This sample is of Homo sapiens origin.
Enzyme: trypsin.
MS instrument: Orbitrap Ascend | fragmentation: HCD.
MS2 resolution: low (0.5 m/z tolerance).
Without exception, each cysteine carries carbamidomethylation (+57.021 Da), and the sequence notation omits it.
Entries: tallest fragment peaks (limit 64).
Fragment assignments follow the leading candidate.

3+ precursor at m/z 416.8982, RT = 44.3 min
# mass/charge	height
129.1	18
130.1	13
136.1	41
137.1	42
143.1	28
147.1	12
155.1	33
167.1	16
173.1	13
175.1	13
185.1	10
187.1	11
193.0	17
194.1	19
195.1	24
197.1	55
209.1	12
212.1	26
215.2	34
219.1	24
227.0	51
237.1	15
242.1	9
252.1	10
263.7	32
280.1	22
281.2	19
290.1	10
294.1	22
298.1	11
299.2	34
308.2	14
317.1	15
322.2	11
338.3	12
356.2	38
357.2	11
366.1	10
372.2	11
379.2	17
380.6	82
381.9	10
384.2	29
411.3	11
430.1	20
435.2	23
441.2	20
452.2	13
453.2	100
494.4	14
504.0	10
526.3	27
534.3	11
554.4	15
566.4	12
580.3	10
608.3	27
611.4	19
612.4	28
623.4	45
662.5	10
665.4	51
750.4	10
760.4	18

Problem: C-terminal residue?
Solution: Lysine [K].

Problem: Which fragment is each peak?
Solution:
* 137.1 = y1-H2O
* 155.1 = y1
* 195.1 = y2-NH3
* 212.1 = y2
* 215.2 = a2
* 299.2 = y3
* 356.2 = y4
* 357.2 = y4 M+1
* 380.6 = y8^2
* 430.1 = y9^2
* 435.2 = y5-H2O
* 453.2 = y5
* 504.0 = y10^2
* 566.4 = y6
* 608.3 = b5-H2O
* 623.4 = y7
* 665.4 = b6-H2O
* 760.4 = y8

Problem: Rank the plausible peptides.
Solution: ELFVHGLPGSGK(+8.01) (almost certain)

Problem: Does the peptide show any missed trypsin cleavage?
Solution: There are none.

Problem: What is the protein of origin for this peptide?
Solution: Schlafen family member 5 (SLFN5, Q08AF3), residues 573 to 584 (shared; other genes: 2).

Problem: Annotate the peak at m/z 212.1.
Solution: m/z 212.1 is due to y2, that is, the last 2 residues (GK), charge 1+.

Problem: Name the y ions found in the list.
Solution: y1, y2, y3, y4, y5, y6, y7, y8, y9 and y10.